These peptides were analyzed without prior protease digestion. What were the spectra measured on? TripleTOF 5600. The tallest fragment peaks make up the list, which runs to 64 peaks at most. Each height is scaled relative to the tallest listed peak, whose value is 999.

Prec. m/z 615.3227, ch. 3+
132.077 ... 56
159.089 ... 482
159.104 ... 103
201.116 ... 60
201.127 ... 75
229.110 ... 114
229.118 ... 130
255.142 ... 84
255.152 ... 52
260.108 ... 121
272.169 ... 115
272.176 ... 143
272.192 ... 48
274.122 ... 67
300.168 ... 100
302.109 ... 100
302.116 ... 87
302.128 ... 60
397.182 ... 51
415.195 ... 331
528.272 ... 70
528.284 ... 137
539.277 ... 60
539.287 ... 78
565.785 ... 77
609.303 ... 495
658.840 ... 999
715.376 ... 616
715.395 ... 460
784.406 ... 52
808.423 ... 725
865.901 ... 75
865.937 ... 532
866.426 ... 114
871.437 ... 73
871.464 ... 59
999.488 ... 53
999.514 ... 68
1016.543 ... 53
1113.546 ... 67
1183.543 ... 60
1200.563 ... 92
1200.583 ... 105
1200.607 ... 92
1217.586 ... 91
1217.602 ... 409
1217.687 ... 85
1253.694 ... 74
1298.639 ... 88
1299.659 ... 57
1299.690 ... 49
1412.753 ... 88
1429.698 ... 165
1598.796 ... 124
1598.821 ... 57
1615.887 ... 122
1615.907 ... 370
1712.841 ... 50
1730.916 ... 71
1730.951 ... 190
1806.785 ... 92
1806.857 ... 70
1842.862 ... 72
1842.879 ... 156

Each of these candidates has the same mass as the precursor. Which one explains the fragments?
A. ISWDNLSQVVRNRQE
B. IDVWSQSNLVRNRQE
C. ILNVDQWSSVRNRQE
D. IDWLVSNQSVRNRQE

Best fit: D
Totals of matched b and y ions: 5 for A, 7 for B, 4 for C and 16 for D.

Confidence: confident
Ion assignments: y8 (1016.543) | y9^2 +N (565.785) | y10 +S (1217.602) | y10^2 (609.303) | y11^2 +V (658.840) | y12 +L (1429.698) | y12^2 (715.376) | y13 +W (1615.887) | y13^2 (808.423) | y13^3 (539.287) | y14 +D (1730.916) | y14^2 (865.937) | b2 +ID (229.118) | b3 +W (415.195) | b4 +L (528.284) | b11 (1298.639) | b12 +N (1412.753) | y4-H2O (528.272) | y6-NH3 (784.406) | y7-NH3 (871.437) | y8-NH3 (999.488) | y9-NH3 (1113.546) | y10-NH3 (1200.563) | y11-NH3 (1299.659) | y13-NH3 (1598.796) | y14-H2O (1712.841) | b3-H2O (397.182) | a2 (201.127) | int WL-CO (272.176) | int DW-CO (274.122) | int WL (300.168) | int DW (302.116) | immonium W (159.089) | y14^2 13C (866.426)